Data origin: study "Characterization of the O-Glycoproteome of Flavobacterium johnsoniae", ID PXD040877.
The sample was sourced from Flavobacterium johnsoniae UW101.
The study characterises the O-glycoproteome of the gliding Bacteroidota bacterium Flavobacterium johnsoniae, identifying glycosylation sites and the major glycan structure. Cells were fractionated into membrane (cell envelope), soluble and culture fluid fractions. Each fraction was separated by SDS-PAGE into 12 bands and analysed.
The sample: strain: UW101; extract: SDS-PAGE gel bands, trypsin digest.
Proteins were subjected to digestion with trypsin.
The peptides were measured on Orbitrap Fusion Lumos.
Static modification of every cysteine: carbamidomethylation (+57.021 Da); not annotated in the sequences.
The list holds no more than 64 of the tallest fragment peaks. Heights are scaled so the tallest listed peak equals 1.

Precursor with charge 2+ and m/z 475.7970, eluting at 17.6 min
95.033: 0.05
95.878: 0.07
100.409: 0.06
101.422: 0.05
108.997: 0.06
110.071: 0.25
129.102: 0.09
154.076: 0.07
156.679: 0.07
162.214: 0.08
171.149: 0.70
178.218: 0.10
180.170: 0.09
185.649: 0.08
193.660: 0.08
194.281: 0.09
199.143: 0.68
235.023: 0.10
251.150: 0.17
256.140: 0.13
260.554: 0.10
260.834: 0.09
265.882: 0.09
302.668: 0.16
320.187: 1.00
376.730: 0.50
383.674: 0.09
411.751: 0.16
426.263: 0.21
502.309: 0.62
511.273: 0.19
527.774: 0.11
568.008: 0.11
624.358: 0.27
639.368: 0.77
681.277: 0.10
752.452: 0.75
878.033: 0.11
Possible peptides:
1. VVIHQARK, firm, 98%
Mods: none | Calculated mass: 949.5821 Da | Matched intensity: 67% | Bonds covered: 4 of 7 | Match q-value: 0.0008 | Species: Flavobacterium johnsoniae | Neutral mass: 949.579 Da | Order not fixed by the main ion series: Q5-K8
Annotated peaks: immonium H (110.071), y1-H2O (129.102), a2 (171.149), b2 (199.143), internal IH (251.150), y5 2+ (320.187), y6 2+ (376.730), y7 2+ (426.263), y4 (502.309), y5 (639.368), y6 (752.452)